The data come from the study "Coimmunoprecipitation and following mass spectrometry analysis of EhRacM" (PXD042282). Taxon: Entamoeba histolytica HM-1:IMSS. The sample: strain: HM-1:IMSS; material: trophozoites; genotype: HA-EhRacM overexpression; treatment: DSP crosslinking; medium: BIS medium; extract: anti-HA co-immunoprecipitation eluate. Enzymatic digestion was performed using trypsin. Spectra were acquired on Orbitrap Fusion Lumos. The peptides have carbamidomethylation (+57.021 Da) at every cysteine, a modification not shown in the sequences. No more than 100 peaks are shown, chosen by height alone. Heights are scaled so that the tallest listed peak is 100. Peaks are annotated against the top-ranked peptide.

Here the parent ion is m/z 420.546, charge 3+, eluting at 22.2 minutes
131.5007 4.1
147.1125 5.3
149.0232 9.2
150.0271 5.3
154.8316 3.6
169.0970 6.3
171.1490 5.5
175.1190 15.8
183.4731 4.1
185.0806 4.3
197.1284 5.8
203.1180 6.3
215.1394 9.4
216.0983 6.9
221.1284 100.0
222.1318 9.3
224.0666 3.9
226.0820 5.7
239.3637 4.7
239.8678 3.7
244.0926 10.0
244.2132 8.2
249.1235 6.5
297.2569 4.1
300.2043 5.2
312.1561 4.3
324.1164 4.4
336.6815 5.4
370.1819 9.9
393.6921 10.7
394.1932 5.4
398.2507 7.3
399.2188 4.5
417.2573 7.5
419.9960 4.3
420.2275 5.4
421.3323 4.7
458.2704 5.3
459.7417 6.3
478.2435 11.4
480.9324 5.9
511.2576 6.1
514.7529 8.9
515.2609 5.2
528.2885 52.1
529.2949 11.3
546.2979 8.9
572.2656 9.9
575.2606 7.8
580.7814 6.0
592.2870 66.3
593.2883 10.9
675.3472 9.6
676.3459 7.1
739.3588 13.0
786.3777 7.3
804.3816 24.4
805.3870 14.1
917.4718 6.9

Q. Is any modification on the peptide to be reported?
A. No modification to report.

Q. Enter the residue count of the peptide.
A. 10 residues in total.

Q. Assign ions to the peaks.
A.
175.1190,y(1)
417.2573,y(3)
546.2979,y(4)
675.3472,y(5)
804.3816,y(6)
917.4718,y(7)
580.7814,y(9)++
528.2885,y(4)-H2O
786.3777,y(6)-H2O
393.6921,y(6)-H2O++
514.7529,y(8)-H2O++
572.2656,y(9)-NH3++
394.1932,y(6)-H2O++ M+1
529.2949,y(4)-H2O M+1
676.3459,y(5) M+1
805.3870,y(6) M+1

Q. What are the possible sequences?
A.
1. VNEIEEENKR (99%)

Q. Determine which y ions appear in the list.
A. y1, y3, y4, y5, y6, y7 and y9.

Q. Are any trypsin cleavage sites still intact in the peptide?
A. Missed sites: 1, after K9.

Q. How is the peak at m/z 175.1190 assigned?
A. The signal at m/z 175.1190 is annotated y(1): the last residue (R), charge 1+.

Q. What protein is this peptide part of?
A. Uncharacterized protein (EHI_148090, C4LSX9), residues 316 to 325.